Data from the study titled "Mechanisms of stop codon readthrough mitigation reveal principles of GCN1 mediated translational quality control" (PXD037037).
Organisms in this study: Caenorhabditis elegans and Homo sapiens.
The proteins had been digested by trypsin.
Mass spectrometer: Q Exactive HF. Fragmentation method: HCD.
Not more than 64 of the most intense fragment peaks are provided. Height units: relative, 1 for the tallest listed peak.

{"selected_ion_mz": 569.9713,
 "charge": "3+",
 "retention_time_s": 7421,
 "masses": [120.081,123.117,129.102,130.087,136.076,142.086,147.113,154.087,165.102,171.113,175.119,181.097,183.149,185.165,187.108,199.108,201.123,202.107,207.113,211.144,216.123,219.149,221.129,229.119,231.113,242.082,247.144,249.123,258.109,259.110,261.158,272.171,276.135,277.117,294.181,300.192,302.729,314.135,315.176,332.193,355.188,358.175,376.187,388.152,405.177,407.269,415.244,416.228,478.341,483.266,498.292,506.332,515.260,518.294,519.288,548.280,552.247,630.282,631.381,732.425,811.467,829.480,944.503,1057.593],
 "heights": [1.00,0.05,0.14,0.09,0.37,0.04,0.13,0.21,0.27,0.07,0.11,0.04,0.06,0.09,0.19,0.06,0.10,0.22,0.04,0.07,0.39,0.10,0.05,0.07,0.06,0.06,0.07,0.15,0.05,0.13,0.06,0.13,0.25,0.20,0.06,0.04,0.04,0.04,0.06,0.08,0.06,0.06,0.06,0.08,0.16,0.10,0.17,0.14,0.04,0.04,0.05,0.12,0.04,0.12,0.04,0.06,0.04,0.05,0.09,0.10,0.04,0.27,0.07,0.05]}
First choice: FQEFVLDPTLK(+58.01)ANK
Confidence: fair, 75%
Measured neutral mass: 1706.892 Da
What each peak is: 120.081 is imm(F), 129.102 is y1-H2O, 130.087 is y1-NH3, 147.113 is y1, 259.110 is b2-NH3, 261.158 is y2, 276.135 is b2, 314.135 is int(DPT), 332.193 is y3, 358.175 is int(EFV-H2O), 376.187 is int(EFV), 388.152 is b3-NH3, 405.177 is b3, 415.244 is y7++, 498.292 is int(PTLK(+58.01)), 518.294 is y4, 552.247 is b4, 631.381 is y5, 732.425 is y6, 811.467 is y7-H2O, 829.480 is y7, 944.503 is y8, 1057.593 is y9